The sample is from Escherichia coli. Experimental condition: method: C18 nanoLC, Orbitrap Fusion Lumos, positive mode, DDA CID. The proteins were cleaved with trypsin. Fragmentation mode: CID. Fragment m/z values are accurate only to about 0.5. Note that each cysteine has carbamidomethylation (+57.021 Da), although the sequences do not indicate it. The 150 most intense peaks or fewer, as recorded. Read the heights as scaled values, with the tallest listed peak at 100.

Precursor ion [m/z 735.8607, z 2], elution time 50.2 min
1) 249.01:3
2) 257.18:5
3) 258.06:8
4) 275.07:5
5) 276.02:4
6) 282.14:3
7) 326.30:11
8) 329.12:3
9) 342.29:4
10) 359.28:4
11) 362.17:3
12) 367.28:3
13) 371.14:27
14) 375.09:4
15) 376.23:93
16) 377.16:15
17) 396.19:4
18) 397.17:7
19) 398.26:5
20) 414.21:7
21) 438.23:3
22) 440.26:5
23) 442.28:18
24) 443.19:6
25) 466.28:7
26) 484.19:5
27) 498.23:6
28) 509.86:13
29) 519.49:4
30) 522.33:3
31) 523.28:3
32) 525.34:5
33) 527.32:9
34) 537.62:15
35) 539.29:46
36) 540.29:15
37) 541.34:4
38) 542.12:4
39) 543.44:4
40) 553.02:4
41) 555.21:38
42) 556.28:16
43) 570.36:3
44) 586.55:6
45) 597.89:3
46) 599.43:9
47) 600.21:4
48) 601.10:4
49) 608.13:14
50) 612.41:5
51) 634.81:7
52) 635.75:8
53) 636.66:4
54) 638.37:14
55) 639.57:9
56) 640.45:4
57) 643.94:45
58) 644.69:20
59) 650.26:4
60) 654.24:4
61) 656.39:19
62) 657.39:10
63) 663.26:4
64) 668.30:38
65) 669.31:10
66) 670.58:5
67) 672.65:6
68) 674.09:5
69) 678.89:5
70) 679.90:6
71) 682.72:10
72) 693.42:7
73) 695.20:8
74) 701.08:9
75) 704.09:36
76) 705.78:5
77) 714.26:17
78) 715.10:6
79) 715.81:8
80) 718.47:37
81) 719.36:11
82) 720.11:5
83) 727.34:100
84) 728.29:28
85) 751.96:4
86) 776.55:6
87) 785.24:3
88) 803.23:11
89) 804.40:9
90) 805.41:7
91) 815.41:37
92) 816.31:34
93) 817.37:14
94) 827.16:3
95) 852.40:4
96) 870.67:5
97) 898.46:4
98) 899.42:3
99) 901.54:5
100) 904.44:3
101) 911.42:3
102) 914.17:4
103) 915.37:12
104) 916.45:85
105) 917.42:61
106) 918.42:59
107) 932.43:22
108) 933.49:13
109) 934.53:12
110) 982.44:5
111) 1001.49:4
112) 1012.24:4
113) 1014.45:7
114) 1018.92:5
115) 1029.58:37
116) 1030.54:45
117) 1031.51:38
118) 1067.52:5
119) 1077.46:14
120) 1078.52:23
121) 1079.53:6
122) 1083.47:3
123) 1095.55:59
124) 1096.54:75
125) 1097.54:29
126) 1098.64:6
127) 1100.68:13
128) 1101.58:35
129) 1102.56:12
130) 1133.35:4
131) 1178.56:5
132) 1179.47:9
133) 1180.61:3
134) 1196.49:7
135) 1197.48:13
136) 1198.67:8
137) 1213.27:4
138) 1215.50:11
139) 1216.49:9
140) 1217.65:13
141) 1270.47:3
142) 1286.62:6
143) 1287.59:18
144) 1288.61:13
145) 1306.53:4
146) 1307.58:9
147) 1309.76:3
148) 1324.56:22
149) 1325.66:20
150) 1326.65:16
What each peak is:
* 376.23 = y3
* 539.29 = y4
* 668.30 = y5
* 815.41 = y6
* 916.45 = y7
* 1029.58 = y8
* 1100.68 = y9
* 1215.50 = y10
* 1286.62 = y11
* 643.94 = y11²⁺
* 371.14 = b4
* 442.28 = b5
* 555.21 = b6
* 656.39 = b7
* 932.43 = b9
* 1095.55 = b10
* 1196.49 = b11
* 1324.56 = b12
* 257.18 = y2-H2O
* 898.46 = y7-H2O
* 1083.47 = y9-NH3
* 638.37 = b7-H2O
* 1077.46 = b10-H2O
* 1178.56 = b11-H2O
* 1306.53 = b12-H2O
* 1307.58 = b12-NH3
* 414.21 = a5
* 527.32 = a6
* 1067.52 = a10
* 727.34 = prec-H2O²⁺
* 377.16 = y3 M+1
* 443.19 = b5 M+1
* 540.29 = y4 M+1
* 556.28 = b6 M+1
* 657.39 = b7 M+1
* 669.31 = y5 M+1
* 917.42 = y7 M+1
* 933.49 = b9 M+1
* 1216.49 = y10 M+1
* 1325.66 = b12 M+1
Top candidate: LAADALTM(+15.99)EYTQK, probability 0.99
Modifications: oxidation on M8
Monoisotopic mass: 1469.7072 Da
Precursor mass error: -0.2 ppm
Explained intensity: 47%
Bond coverage: 11 of 12
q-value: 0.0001
Protein: Putative oxidoreductase YgfK (ygfK, Q8XD75)
Residues: 424-436
Species: Escherichia coli